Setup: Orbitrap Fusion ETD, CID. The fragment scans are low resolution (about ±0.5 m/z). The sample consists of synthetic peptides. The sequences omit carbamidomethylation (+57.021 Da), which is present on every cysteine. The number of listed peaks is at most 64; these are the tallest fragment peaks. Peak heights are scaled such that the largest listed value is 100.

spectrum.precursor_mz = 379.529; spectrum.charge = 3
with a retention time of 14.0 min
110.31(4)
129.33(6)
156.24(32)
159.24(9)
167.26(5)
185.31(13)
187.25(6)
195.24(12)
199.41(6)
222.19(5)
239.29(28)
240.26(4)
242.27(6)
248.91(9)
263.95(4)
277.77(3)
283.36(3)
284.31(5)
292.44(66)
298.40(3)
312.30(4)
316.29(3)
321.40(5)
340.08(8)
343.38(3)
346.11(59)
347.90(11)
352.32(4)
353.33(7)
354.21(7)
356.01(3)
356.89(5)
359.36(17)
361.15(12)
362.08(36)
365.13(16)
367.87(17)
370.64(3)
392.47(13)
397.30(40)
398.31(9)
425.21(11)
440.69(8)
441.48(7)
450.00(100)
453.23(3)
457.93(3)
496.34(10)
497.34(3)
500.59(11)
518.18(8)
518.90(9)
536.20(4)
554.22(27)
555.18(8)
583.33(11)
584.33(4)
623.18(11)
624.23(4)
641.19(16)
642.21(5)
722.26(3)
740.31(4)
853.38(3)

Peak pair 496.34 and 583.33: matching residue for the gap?
Subtraction gives 86.99, which matches the residue mass of serine (S) (87.03).

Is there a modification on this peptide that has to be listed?
None.

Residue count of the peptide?
10 residues.

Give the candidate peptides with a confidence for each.
#1 THDAESVLKH (high)

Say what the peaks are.
156.24 y1 +H; 284.31 y2 +K; 397.30 y3 +L; 496.34 y4 +V; 248.91 y4^2+; 583.33 y5 +S; 292.44 y5^2+; 195.24 y5^3+; 356.89 y6^2+ +E; 392.47 y7^2+ +A; 450.00 y8^2+ +D; 346.11 y9^3+ +H; 239.29 b2 +TH; 425.21 b4 +DA; 554.22 b5 +E; 277.77 b5^2+; 641.19 b6 +S; 740.31 b7 +V; 370.64 b7^2+; 853.38 b8 +L; 347.90 y6-H2O^2+; 536.20 b5-H2O; 398.31 y3 isotope; 497.34 y4 isotope; 555.18 b5 isotope; 584.33 y5 isotope; 642.21 b6 isotope

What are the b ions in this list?
b2, b4, b5, b6, b7 and b8.